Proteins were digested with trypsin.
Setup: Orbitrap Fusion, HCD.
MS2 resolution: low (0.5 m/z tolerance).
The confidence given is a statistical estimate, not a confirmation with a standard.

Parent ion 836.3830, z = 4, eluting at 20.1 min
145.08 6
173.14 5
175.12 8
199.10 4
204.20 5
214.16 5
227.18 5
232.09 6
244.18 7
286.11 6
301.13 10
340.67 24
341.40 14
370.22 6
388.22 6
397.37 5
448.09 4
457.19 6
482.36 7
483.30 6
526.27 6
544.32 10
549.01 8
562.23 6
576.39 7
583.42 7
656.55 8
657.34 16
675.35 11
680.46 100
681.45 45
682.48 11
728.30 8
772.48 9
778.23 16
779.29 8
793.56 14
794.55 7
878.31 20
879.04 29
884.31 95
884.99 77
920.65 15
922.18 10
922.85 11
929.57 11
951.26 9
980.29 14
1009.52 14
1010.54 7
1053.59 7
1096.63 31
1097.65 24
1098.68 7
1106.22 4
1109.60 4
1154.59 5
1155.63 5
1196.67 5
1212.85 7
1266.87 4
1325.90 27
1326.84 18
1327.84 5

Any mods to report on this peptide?
Nope.

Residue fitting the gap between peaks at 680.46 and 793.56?
The gap equals 113.10 and corresponds to leucine or isoleucine (L/I), which has a residue mass of 113.08.

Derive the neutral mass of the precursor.
3341.503 Da [(m/z − 1.00728) × 4].

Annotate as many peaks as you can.
145.08 (b2+), 175.12 (y1+), 214.16 (b3-H2O+), 232.09 (b3+), 301.13 (b4-H2O+), 340.67 (y6++), 388.22 (b5-H2O+), 397.37 (y7++), 482.36 (y4+), 549.01 (y10++), 562.23 (b7-H2O+), 583.42 (y5+), 675.35 (b8-H2O+), 680.46 (y6+), 681.45 (y6+ isotope), 772.48 (b9-H2O+), 793.56 (y7+), 794.55 (y7+ isotope), 884.31 (y25+++), 922.18 (y26+++), 951.26 (y27+++), 980.29 (y28+++), 1009.52 (y9+), 1010.54 (y9+ isotope), 1096.63 (y10+), 1097.65 (y10+ isotope), 1212.85 (y23++), 1325.90 (y25++)

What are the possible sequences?
SGSSSSSIPESQSNHSNQSDSGVSDTLPTGHIR, 99%